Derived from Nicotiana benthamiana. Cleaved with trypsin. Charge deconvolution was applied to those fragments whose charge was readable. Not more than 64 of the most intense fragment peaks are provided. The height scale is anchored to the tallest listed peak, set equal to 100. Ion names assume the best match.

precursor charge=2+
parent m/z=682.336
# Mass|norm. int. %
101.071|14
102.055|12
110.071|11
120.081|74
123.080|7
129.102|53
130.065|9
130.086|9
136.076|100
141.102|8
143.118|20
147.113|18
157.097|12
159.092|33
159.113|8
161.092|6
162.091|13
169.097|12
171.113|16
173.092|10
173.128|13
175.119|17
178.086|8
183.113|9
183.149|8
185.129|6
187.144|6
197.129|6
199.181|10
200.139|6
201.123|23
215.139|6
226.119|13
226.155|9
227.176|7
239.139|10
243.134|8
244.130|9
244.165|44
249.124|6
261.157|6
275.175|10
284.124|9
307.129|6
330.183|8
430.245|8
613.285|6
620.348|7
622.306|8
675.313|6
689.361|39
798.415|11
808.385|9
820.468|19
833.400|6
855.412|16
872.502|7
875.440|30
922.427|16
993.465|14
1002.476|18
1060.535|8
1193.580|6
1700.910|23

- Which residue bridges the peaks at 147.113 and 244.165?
  Between the peaks lies a gap of 97.052, matching proline (P), for which the residue mass is 97.053.

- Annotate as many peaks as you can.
  101.071 [immonium Q], 129.102 [y1-H2O], 130.086 [y1-NH3], 136.076 [immonium Y], 147.113 [y1], 159.092 [immonium W], 226.155 [y2-H2O], 244.165 [y2], 430.245 [y3], 675.313 [b5], 689.361 [y6], 875.440 [y7]

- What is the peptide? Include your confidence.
  [Gln->pyro-Glu]-QTLYWSATWPK
Posterior probability: 99%

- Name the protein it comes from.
  RNA helicase (LOC104220302, A0A1U7W487, Nicotiana sylvestris), residues 408 to 418; the same sequence is also encoded elsewhere (other genes: 4).

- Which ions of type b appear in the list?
  b5.

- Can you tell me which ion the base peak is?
  The signal at m/z 136.076 is annotated immonium Y: the immonium ion of tyrosine.